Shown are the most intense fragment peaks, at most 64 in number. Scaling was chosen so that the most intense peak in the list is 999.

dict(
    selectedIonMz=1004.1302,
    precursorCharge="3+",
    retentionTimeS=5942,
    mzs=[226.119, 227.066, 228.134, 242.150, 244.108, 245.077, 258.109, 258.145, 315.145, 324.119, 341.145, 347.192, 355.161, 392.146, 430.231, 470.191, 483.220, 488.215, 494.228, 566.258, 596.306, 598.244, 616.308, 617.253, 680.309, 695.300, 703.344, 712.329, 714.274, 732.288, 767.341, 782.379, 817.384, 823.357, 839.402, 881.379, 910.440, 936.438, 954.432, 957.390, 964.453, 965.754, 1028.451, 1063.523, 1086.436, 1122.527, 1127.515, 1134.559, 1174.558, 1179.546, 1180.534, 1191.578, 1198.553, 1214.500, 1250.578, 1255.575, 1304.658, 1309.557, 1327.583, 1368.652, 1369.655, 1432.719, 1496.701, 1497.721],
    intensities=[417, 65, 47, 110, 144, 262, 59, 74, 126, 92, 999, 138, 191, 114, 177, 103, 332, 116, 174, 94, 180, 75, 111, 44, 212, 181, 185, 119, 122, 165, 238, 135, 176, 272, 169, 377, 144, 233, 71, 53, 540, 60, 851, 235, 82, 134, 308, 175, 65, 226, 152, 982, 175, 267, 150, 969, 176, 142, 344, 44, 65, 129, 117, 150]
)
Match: EDFPQDPQEQLWGAIGAVFNSWM(ox)AEK as its M+1 isotope (99%)
Mods: oxidation on M23 | Chemical formula: C136H193N33O43S | Monoisotopic mass: 3008.3651 Da | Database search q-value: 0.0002 | Source protein: Pyruvate, phosphate dikinase (ppdK, A0A0B7GVS2) | Protein positions: 209-234 | Observed mass: 3009.369 Da (M+1 peak) | Residues the ladder does not order: E1-D2, P4-Q5, P7-Q8, G13-A14, A24-K26
Labelled peaks: 347.192 [y3]; 494.228 [y4]; 680.309 [y5]; 767.341 [y6]; 881.379 [y7]; 1028.451 [y8]; 1127.515 [y9]; 1198.553 [y10]; 1255.575 [y11]; 1368.652 [y12]; 1496.701 [y14]; 245.077 [b2]; 392.146 [b3]; 617.253 [b5]; 732.288 [b6]; 957.390 [b8]; 1086.436 [b9]; 1214.500 [b10]; 1327.583 [b11]; 258.145 [y2-H2O]; 430.231 [y4-CH4SO]; 616.308 [y5-CH4SO]; 703.344 [y6-CH4SO]; 817.384 [y7-CH4SO]; 964.453 [y8-CH4SO]; 1063.523 [y9-CH4SO]; 1134.559 [y10-CH4SO]; 1180.534 [y10-H2O]; 1191.578 [y11-CH4SO]; 1304.658 [y12-CH4SO]; 1432.719 [y14-CH4SO]; 227.066 [b2-H2O]; 714.274 [b6-H2O]; 1309.557 [b11-H2O]; 226.119 [internal PQ]; 228.134 [internal GAV]; 242.150 [internal QL]; 244.108 [internal WG]; 258.109 [internal QE]; 315.145 [internal WGA]; 341.145 [internal PQD]; 355.161 [internal PQE]; 470.191 [internal DPQE]; 483.220 [internal PQEQ]; 488.215 [internal DFPQ]; 566.258 [internal PQDPQ]; 596.306 [internal PQEQL]; 695.300 [internal PQDPQE]; 782.379 [internal PQEQLW]; 1369.655 [y12 13C]

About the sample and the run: Sample details: organism: Treponema phagedenis; material: cell pellet. Digestion enzyme: trypsin. The mass spectrometer was Q Exactive.